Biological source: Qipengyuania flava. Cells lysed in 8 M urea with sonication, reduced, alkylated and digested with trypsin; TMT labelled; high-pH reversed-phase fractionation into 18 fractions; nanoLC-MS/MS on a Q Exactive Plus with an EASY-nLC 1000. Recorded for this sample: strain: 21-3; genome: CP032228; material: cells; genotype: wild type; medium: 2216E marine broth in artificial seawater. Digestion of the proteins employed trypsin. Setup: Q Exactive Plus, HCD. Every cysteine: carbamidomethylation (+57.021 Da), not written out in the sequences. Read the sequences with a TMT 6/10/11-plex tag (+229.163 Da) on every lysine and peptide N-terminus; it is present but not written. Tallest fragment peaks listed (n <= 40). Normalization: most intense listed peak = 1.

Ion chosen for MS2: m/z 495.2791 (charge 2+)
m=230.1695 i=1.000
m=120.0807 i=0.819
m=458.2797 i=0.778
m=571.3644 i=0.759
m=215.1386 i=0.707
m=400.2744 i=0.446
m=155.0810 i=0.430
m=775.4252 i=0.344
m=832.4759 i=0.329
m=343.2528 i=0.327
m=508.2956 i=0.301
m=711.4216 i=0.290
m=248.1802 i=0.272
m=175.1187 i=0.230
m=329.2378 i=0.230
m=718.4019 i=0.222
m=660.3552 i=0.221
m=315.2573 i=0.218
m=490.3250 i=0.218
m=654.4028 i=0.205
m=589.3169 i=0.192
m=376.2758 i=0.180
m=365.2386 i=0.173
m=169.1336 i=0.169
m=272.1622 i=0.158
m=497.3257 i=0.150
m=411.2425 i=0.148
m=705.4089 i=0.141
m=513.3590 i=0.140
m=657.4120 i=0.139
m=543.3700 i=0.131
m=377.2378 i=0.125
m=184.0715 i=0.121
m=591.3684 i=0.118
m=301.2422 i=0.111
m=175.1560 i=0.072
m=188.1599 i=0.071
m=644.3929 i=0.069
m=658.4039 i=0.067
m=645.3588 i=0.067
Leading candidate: LDIM[Oxidation]GPV
Confidence in the match: confident
Could also be: -
Monoisotopic mass: 988.5466 Da
Mass error: -3.0 ppm
Share of listed intensity explained: 47%
Cleavages seen: 5 of 6
Protein: ABC transporter ATP-binding protein (D0Y83_00305, A0A5P6N7C8)
Location: 251-257
Neutral mass: 988.544 Da
Order taken from the database: P6-V7
Annotation:
y2 215.1386
y3 272.1622
b1 343.2528
b2 458.2797
b3 571.3644
b4 718.4019
b5 775.4252
b4-CH4SO 654.4028
b5-CH4SO 711.4216
a1 315.2573
a3 543.3700
cleaved tag 230.1695